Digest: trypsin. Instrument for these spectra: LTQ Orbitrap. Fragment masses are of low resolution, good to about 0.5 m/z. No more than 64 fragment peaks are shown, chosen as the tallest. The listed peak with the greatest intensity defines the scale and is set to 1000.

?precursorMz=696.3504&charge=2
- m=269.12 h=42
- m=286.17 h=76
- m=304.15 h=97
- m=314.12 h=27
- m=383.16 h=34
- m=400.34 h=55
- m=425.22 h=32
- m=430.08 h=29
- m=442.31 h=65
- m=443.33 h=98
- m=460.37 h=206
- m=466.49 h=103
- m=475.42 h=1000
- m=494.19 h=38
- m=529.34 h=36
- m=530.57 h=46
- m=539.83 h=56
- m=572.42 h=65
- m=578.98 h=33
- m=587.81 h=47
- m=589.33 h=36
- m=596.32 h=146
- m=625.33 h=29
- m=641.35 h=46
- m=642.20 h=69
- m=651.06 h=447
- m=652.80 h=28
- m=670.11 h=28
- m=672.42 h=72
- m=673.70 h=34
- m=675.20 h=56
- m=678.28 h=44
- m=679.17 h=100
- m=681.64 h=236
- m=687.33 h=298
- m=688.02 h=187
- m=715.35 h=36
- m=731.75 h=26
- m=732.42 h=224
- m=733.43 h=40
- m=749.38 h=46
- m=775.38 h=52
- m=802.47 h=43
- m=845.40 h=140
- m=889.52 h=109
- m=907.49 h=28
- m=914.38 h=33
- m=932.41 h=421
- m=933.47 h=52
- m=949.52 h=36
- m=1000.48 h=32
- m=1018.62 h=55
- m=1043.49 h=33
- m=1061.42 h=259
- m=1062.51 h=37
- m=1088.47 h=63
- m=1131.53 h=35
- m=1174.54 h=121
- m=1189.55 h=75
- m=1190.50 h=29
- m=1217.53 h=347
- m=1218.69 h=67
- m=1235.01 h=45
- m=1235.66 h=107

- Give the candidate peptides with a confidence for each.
    SLLESLC(+57.02)ERER (very strong)

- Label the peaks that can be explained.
  y2+	304.15
b3+	314.12
b4-H2O+	425.22
y3-H2O+	442.31
b4+	443.33
y3+	460.37
y7-H2O++	466.49
y7++	475.42
y8++	539.83
y4+	589.33
y9++	596.32
b6-H2O+	625.33
y10++	652.80
parent-H2O++	687.33
y5+	749.38
a7+	775.38
y6-NH3+	845.40
b8-H2O+	914.38
b8+	932.41
b8+ isotope	933.47
y7+	949.52
y8-NH3+	1061.42
y8-NH3+ isotope	1062.51
b9+	1088.47
y9-NH3+	1174.54
a10+	1189.55
b10+	1217.53
b10+ isotope	1218.69

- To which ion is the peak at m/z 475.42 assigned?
  Peak at m/z 475.42, assigned y7++: the last 7 residues (SLCERER), charge 2+.